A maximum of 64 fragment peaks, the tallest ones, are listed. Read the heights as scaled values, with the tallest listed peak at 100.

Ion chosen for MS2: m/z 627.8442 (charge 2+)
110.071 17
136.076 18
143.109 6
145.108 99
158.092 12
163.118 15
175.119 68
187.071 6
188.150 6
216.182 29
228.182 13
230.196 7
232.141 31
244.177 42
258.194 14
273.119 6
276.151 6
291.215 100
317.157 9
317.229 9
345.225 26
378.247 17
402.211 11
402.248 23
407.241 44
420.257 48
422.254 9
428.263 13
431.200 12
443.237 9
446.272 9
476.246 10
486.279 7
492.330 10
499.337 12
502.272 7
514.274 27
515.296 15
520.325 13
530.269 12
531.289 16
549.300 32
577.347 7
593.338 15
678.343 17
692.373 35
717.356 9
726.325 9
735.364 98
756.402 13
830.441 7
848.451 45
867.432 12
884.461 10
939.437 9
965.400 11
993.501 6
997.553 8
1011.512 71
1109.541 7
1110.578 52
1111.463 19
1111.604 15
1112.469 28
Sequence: [iTRAQ4plex]-VYIGEEEK[iTRAQ4plex]
ID confidence: 0.99
Calculated mass: 1253.6747 Da; Mass error: -0.7 ppm; Precursor neutral mass: 1253.674 Da; Stretches of unproven order: none
Ions assigned:
y1 +K[iTRAQ4plex] 291.215
y2 +E 420.257
y3 +E 549.300
y4 +E 678.343
y5 +G 735.364
y6 +I 848.451
y7 +Y 1011.512
b1 +[iTRAQ4plex]-V 244.177
b2 +Y 407.241
b3 +I 520.325
b4 +G 577.347
y2-H2O 402.248
y3-H2O 531.289
y5-H2O 717.356
y6-H2O 830.441
y7-H2O 993.501
a1 216.182
a3 492.330
internal GE 187.071
Y immonium 136.076
cleaved tag 145.108

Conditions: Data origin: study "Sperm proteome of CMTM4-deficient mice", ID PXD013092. This sample is of Mus musculus origin. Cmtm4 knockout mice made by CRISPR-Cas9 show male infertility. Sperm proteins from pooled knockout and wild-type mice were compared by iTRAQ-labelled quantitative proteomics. Peptides were produced with trypsin as the protease. The instrument in this experiment was Q Exactive.